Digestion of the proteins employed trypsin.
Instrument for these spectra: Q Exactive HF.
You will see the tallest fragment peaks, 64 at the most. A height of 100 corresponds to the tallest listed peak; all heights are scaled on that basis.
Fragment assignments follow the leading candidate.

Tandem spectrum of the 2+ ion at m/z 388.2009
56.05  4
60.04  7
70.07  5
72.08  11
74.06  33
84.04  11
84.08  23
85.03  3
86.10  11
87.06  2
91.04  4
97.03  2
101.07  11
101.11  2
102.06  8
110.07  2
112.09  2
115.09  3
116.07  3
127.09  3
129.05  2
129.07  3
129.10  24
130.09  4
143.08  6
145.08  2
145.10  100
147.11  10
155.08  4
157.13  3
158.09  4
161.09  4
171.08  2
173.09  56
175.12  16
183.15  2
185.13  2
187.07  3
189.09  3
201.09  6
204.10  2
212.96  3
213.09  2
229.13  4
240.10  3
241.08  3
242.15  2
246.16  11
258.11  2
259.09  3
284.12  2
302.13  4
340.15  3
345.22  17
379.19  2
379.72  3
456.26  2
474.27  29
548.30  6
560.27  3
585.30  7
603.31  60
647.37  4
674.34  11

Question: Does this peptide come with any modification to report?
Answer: No modification to report.

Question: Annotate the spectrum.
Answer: 145.10 a2+ | 603.31 y5+ | 173.09 b2+ | 74.06 a1+ | 474.27 y4+ | 345.22 y3+ | 175.12 y1+ | 246.16 y2+ | 72.08 imm V | 674.34 y6+ | 84.04 imm E-H2O | 102.06 imm E | 585.30 y5-H2O+ | 201.09 int AE | 229.13 y2-NH3+ | 302.13 b3+ | 158.09 y1-NH3+ | 155.08 b2-H2O+ | 241.08 int EE-H2O | 259.09 int EE | 379.19 precursor-H2O++ | 284.12 b3-H2O+ | 112.09 imm R-NH3 | 456.26 y4-H2O+

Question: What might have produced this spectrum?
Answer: TAEEVAR
Conf.: 0.99

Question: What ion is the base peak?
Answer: The peak at m/z 145.10 belongs to a2+, i.e. the first 2 residues (TA), charge 1+, minus CO.

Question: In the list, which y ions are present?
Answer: y1, y2, y3, y4, y5 and y6.

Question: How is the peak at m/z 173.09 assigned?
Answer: m/z: 173.09 | Ion: b2+ | Description: the first 2 residues (TA), charge 1+

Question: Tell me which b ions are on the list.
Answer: b2 and b3.